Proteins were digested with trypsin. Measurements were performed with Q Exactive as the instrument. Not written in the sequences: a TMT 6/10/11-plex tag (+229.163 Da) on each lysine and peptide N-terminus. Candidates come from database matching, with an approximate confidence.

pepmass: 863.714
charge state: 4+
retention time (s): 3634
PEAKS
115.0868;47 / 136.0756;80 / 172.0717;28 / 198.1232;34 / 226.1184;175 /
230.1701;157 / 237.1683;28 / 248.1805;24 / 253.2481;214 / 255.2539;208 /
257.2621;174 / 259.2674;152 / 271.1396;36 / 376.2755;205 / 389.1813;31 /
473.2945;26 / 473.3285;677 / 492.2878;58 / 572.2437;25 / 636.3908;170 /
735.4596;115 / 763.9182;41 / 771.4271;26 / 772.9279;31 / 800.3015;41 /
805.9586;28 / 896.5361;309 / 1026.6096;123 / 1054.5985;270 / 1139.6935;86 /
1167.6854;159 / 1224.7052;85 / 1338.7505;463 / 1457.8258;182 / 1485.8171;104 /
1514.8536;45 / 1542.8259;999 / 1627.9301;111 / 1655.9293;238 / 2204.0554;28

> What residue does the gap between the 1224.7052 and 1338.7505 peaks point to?
The gap equals 114.0453 and corresponds to asparagine (N), which has a residue mass of 114.0429.

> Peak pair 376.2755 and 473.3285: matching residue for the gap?
That is a gap of 97.0530, so it matches proline (P) (residue mass 97.0528).

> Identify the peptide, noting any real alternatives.
GKHDSAIGNFGIPQYGGSMAGNVVYPK (prob. 0.99)

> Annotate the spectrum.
[(376.2755, "y1"), (473.3285, "y2"), (237.1683, "y2^2+"), (636.3908, "y3"), (735.4596, "y4"), (896.5361, "b4"), (492.2878, "b5^2+"), (1054.5985, "b6"), (1167.6854, "b7"), (1224.7052, "b8"), (1338.7505, "b9"), (1485.8171, "b10"), (1542.8259, "b11"), (1655.9293, "b12"), (1026.6096, "a6"), (1139.6935, "a7"), (1457.8258, "a10"), (1514.8536, "a11"), (1627.9301, "a12"), (172.0717, "GN internal"), (198.1232, "PQ-CO internal"), (226.1184, "PQ internal"), (271.1396, "GNV internal"), (389.1813, "PQY internal"), (136.0756, "immonium Y"), (230.1701, "cleaved tag")]